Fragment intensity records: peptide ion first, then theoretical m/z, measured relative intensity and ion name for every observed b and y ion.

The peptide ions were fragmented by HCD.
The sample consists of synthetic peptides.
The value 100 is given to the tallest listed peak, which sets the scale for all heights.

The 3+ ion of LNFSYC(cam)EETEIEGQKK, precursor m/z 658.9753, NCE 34
147.113 57 y1
228.134 100 b2
275.208 33 y2
375.203 10 b3
460.288 68 y4
531.277 6 y9^2
589.330 65 y5
675.814 45 y11^2
702.414 48 y6
757.346 31 y12^2
800.862 28 y13^2
831.457 37 y7
874.396 20 y14^2
931.417 5 y15^2
932.505 54 y8
1061.547 42 y9
1190.590 49 y10
1350.621 33 y11
1513.684 11 y12

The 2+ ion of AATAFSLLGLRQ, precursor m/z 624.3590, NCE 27
143.081 16 b2
147.076 3 y1
244.129 34 b3
303.178 26 y2
315.166 23 b4
350.229 1 y6^2
393.745 1 y7^2
416.262 13 y3
462.235 12 b5
467.279 5 y8^2
473.283 100 y4
502.798 1 y9^2
549.267 5 b6
551.324 4 b11^2
553.322 3 y10^2
586.367 53 y5
588.840 1 y11^2
662.351 5 b7
699.451 21 y6
775.435 4 b8
786.483 57 y7
832.456 1 b9
933.552 47 y8
945.540 1 b10
1004.589 15 y9
1101.641 3 b11
1105.636 7 y10
1176.674 1 y11

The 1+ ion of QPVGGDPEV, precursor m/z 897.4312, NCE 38
226.119 9 b2
247.129 13 y2
325.187 24 b3
344.182 100 y3
439.230 2 b5
459.209 6 y4
780.352 15 b8

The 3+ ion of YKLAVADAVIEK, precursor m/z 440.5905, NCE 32
147.113 45 y1
238.647 1 b4^2
244.658 4 y4^2
276.155 62 y2
280.176 1 y5^2
288.181 1 b5^2
292.166 19 b2
381.213 5 b7^2
389.239 100 y3
405.250 11 b3
476.287 39 b4
488.308 46 y4
559.345 51 y5
575.355 28 b5
578.850 1 y11^2
646.392 9 b6
674.372 58 y6
745.409 30 y7
761.419 16 b7
832.456 9 b8
844.477 2 y8
915.515 2 y9
931.525 2 b9

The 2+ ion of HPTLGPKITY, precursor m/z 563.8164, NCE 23
182.081 11 y1
235.119 78 b2
283.129 43 y2
336.167 2 b3
366.214 8 b7^2
396.213 8 y3
422.756 49 b8^2
449.251 7 b4
473.279 70 b9^2
495.287 100 y9^2
506.272 5 b5
603.325 2 b6
621.361 5 y5
678.382 9 y6
731.420 17 b7
791.466 9 y7
844.504 19 b8
892.514 67 y8
989.567 39 y9

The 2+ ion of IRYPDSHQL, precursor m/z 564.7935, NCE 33
132.102 7 y1
260.160 17 y2
270.192 12 b2
397.219 7 y3
433.256 7 b3
435.217 38 b7^2
484.251 13 y4
499.246 67 b8^2
508.251 30 y8^2
645.336 100 b5
696.331 4 y6
732.367 72 b6
859.394 7 y7
869.426 93 b7
997.485 2 b8
1015.496 3 y8

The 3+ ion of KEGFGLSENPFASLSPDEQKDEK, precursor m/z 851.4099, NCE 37
147.113 8 y1
258.145 24 b2
276.155 16 y2
315.166 4 b3
391.182 14 y3
462.235 6 b4
481.733 10 b9^2
494.733 16 y8^2
519.277 26 y4
530.259 15 b10^2
538.249 7 y9^2
603.793 3 b11^2
632.340 21 b6
638.307 1 y11^2
647.336 13 y5
719.372 11 b7
776.378 23 y6
795.886 2 y14^2
831.412 3 b16^2
848.415 21 b8
891.405 15 y7
917.429 6 y16^2
962.458 100 b9
988.458 68 y8
1059.510 3 b10
1075.490 42 y9
1188.574 9 y10
1206.579 4 b11
1275.606 19 y11
1277.616 7 b12
1346.643 20 y12
1364.648 4 b13
1493.712 2 y13
1590.765 2 y14

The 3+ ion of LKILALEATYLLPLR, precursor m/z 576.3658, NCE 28
175.119 8 y1
193.132 10 y3^2
242.186 10 b2
249.674 4 y4^2
355.270 4 b3
385.256 100 y3
387.747 6 y6^2
391.263 5 b7^2
426.781 3 b8^2
438.271 3 y7^2
468.354 5 b4
477.305 4 b9^2
498.340 96 y4
539.392 7 b5
558.837 6 b10^2
611.424 90 y5
652.476 11 b6
774.487 45 y6
781.518 11 b7
852.555 17 b8
875.535 20 y7
946.572 6 y8
953.603 18 b9
1116.666 14 b10
1229.750 7 b11

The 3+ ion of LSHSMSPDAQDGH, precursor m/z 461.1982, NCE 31
156.077 91 y1
201.123 3 b2
213.098 45 y2
228.596 3 y4^2
264.114 7 y5^2
278.631 1 b5^2
322.147 5 b6^2
328.125 87 y3
338.182 28 b3
370.154 67 y7^2
413.670 3 y8^2
425.214 29 b4
428.187 11 b8^2
456.184 24 y4
463.705 3 b9^2
527.221 100 y5
556.255 20 b5
634.752 1 y12^2
642.248 76 y6
643.287 85 b6
739.301 25 y7
826.333 2 y8
855.367 20 b8
926.404 3 b9
1044.405 1 y10

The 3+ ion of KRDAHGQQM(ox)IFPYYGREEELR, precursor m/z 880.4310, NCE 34
175.119 79 y1
285.203 7 b2
288.203 100 y2
397.207 9 b7^2
400.230 16 b3
417.246 12 y3
461.236 19 b8^2
526.262 8 y8^2
534.754 19 b9^2
546.288 15 y4
591.296 11 b10^2
608.326 13 b5
656.320 21 y10^2
664.830 9 b11^2
665.348 7 b6
675.331 10 y5
729.854 9 y11^2
793.406 5 b7
831.432 16 y6
1176.545 13 b19^2
1311.633 8 y10

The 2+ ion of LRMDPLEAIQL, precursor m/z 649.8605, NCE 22
132.102 5 y1
260.160 58 y2
270.192 1 b2
373.245 8 y3
401.233 1 b3
428.223 7 b7^2
444.282 5 y4
463.742 73 b8^2
516.260 9 b4
520.284 52 b9^2
573.324 3 y5
584.313 38 b10^2
613.313 1 b5
726.397 8 b6
783.461 4 y7
855.439 26 b7
898.488 1 y8
926.476 74 b8
1039.560 100 b9
1167.619 7 b10

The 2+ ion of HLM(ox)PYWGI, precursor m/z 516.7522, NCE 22
132.102 35 y1
189.123 98 y2
251.150 6 b2
329.655 11 b5^2
375.203 22 y3
398.186 20 b3
422.694 16 b6^2
451.205 30 b7^2
635.319 13 y5
658.302 49 b5
844.381 100 b6
901.403 62 b7